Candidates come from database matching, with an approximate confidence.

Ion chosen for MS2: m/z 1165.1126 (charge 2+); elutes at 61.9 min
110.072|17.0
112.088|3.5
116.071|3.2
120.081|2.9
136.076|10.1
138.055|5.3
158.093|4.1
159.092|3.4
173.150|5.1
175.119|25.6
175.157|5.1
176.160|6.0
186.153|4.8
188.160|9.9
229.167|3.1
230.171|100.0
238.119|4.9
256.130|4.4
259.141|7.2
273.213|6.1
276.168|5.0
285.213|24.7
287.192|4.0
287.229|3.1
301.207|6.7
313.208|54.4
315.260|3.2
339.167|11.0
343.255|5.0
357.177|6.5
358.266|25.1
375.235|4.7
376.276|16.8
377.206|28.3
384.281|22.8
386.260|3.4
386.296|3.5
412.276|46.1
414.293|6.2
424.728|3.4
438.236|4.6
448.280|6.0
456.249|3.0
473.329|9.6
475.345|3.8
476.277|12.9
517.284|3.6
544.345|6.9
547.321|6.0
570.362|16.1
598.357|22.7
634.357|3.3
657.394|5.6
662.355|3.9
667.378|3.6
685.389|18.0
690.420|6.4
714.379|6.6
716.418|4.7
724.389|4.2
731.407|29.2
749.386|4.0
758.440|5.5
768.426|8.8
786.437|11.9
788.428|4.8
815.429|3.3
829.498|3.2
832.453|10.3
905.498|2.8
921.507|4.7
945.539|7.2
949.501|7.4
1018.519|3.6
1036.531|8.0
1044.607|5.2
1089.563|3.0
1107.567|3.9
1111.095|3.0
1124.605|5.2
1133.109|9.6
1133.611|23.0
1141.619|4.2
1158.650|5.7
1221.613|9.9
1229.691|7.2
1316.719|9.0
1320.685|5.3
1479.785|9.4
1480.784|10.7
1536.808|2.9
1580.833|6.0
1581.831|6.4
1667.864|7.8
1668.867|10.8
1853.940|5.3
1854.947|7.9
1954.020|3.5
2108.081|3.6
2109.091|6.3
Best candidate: (tmt)-M(ox)VWSTYSANVLTPSATVTR (0.99)
Formula: C100[13C]4H166N25[15N]O32S; Cleavages seen: 18 of 18; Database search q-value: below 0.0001; Order not fixed by the main ion series: none
Fragment matches: 175.119 y1+ | 276.168 y2+ | 375.235 y3+ | 547.321 y5+ | 634.357 y6+ | 731.407 y7+ | 832.453 y8+ | 945.539 y9+ | 1044.607 y10+ | 1158.650 y11+ | 1229.691 y12+ | 1316.719 y13+ | 1479.785 y14+ | 1580.833 y15+ | 1667.864 y16+ | 377.206 b1+ | 476.277 b2+ | 662.355 b3+ | 749.386 b4+ | 1853.940 b15+ | 158.093 y1-NH3+ | 259.141 y2-NH3+ | 714.379 y7-NH3+ | 815.429 y8-NH3+ | 1141.619 y11-NH3+ | 412.276 b2-CH4SO+ | 598.357 b3-CH4SO+ | 685.389 b4-CH4SO+ | 786.437 b5-CH4SO+ | 949.501 b6-CH4SO+ | 1036.531 b7-CH4SO+ | 1107.567 b8-CH4SO+ | 1221.613 b9-CH4SO+ | 1320.685 b10-CH4SO+ | 448.280 a2+ | 1133.109 precursor-CH4SO++ | 238.119 internal-PSA-H2O | 256.130 internal-PSA | 357.177 internal-TPSA | 456.249 internal-PSATV | 112.088 imm R-NH3 | 136.076 imm Y | 159.092 imm W | 230.171 intact tag | 1133.611 precursor-CH4SO++ M+1 | 1480.784 y14+ M+1 | 1581.831 y15+ M+1 | 1668.867 y16+ M+1 | 1854.947 b15+ M+1

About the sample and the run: The sample analysed here came from Mus musculus. The sample: material: skeletal muscle. Protease used: trypsin. What were the spectra measured on? Q Exactive HF.